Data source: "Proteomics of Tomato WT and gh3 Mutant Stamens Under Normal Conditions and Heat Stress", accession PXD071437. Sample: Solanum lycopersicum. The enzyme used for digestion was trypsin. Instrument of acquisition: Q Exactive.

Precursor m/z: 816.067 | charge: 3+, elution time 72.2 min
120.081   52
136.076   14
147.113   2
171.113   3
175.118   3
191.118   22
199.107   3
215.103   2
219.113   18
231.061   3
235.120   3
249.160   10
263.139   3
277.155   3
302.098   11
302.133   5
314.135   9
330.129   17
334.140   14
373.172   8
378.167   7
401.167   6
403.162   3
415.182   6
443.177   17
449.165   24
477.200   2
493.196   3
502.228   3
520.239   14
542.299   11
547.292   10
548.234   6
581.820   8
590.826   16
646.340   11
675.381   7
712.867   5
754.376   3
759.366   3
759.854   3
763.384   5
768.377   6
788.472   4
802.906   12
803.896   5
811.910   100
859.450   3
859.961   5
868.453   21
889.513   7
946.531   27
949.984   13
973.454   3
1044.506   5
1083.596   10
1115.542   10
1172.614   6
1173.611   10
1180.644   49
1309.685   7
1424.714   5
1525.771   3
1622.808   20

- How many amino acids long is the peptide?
  22 residues long.

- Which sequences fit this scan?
  FADDVYLPTDEPHGTIQATLSR
Reliability: firm

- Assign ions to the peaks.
  120.081: Imm-F; 136.076: Imm-Y; 171.113: internal PT-CO; 175.118: y1; 191.118: a2; 199.107: internal PT; 215.103: internal DV; 219.113: b2; 231.061: internal DD; 235.120: internal PH; 249.160: internal YL-CO; 263.139: internal VY; 277.155: internal YL; 302.098: internal ADD; 314.135: internal PTD; 330.129: internal DDV; 334.140: b3; 378.167: internal DVY; 401.167: internal ADDV; 443.177: internal PTDE; 449.165: b4; 493.196: internal DDVY; 520.239: a5; 542.299: y10++; 548.234: b5; 581.820: y11-H2O++; 590.826: y11++; 646.340: y12-H2O++; 675.381: y6; 712.867: y13++; 754.376: y14-H2O++; 763.384: y14++; 802.906: y15-H2O++; 811.910: y15++; 859.450: y16-H2O++; 868.453: y16++; 889.513: y8; 946.531: y9; 949.984: y17++; 1083.596: y10; 1180.644: y11; 1309.685: y12; 1424.714: y13; 1525.771: y14; 1622.808: y15

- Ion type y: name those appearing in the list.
  y1, y6, y8, y9, y10, y11, y12, y13, y14, y15, y16 and y17.